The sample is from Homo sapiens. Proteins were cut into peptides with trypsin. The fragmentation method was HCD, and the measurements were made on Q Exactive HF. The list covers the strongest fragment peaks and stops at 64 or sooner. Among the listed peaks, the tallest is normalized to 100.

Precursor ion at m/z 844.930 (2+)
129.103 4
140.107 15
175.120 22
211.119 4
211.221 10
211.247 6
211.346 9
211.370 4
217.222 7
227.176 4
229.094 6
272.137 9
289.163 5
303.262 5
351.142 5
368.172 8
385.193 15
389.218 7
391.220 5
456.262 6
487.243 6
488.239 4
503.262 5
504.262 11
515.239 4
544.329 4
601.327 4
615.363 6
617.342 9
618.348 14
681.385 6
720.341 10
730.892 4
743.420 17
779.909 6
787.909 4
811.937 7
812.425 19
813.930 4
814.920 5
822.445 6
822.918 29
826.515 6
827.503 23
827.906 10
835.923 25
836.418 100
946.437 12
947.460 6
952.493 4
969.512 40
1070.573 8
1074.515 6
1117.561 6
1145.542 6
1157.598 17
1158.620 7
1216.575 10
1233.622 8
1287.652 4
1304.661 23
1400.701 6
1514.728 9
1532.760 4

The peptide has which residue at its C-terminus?
Arginine (R).

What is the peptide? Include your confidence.
1. NNRFSTPEQAAK[Propionyl]NR | 0.90

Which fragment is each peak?
175.120 y1 | 289.163 y2 | 544.329 y4 | 615.363 y5 | 743.420 y6 | 969.512 y8 | 1070.573 y9 | 1157.598 y10 | 1304.661 y11 | 730.892 y12++ | 787.909 y13++ | 229.094 b2 | 385.193 b3 | 720.341 b6 | 946.437 b8 | 1074.515 b9 | 1145.542 b10 | 1216.575 b11 | 1400.701 b12 | 1514.728 b13 | 272.137 y2-NH3 | 456.262 y3-NH3 | 952.493 y8-NH3 | 1287.652 y11-NH3 | 368.172 b3-NH3 | 515.239 b4-NH3 | 835.923 p-H2O++ | 836.418 p-NH3++

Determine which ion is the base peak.
For m/z 836.418, the assignment is p-NH3++: the whole peptide after loss of ammonia.